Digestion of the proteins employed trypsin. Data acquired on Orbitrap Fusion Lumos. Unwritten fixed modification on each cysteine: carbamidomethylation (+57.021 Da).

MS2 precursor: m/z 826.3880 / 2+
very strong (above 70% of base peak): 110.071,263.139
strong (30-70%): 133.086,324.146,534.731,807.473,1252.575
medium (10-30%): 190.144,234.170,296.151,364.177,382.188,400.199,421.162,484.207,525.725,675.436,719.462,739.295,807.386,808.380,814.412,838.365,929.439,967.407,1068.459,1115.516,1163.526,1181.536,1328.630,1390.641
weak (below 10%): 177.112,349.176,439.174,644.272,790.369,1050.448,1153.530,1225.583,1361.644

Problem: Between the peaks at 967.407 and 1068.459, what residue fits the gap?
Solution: The spacing comes out at 101.052. That corresponds to threonine (T), residue mass 101.048.

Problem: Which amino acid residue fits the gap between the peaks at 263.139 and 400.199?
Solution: The gap amounts to 137.060; the matching residue is histidine (H) at residue mass 137.059.

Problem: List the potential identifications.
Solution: HWDHYVETIAHPF
Confidence in the match: firm, 99%

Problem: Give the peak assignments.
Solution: 263.139: y2; 400.199: y3; 814.412: y7; 1328.630: y11; 324.146: b2; 439.174: b3; 739.295: b5; 838.365: b6; 967.407: b7; 484.207: b7++; 1068.459: b8; 534.731: b8++; 1181.536: b9; 1252.575: b10; 382.188: y3-H2O; 421.162: b3-H2O; 1050.448: b8-H2O; 525.725: b8-H2O++; 1163.526: b9-H2O; 296.151: a2; 110.071: imm. H

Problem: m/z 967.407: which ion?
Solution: m/z 967.407 corresponds to b7, i.e. the first 7 residues (HWDHYVE), charge 1+.

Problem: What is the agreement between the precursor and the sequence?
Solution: m/z (calc) = 826.3862; error = +2.1 ppm.

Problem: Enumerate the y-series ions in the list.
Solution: y2, y3, y7 and y11.

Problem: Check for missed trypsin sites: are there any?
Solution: None were missed.